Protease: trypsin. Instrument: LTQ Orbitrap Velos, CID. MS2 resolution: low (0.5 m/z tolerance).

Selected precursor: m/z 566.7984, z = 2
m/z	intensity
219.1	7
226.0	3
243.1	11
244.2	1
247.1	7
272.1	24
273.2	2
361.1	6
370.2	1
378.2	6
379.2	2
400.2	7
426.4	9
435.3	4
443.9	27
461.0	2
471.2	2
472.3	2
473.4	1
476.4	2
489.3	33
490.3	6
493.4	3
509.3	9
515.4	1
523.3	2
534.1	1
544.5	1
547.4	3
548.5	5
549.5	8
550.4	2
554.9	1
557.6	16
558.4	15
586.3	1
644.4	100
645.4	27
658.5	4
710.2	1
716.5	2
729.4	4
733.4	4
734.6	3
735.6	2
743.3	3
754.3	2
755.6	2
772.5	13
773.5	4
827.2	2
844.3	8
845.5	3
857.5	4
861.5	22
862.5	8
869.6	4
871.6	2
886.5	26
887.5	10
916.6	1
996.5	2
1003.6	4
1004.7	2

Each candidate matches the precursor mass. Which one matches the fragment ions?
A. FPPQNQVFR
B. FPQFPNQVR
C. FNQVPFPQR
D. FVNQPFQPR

It is D, FVNQPFQPR. Matched b and y ions: 2 for A, 1 for B, 9 for C and 14 for D.

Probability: 99%
Peak assignments: y2 272.1, y3 400.2, y4 547.4, y5 644.4, y6 772.5, y7 886.5, y7++ 443.9, y8++ 493.4, b2 247.1, b3 361.1, b4 489.3, b5 586.3, b6 733.4, b7 861.5, b4-NH3 472.3, a2 219.1, parent-H2O++ 557.6, b4 M+1 490.3, y5 M+1 645.4, y6 M+1 773.5, b7 M+1 862.5, y7 M+1 887.5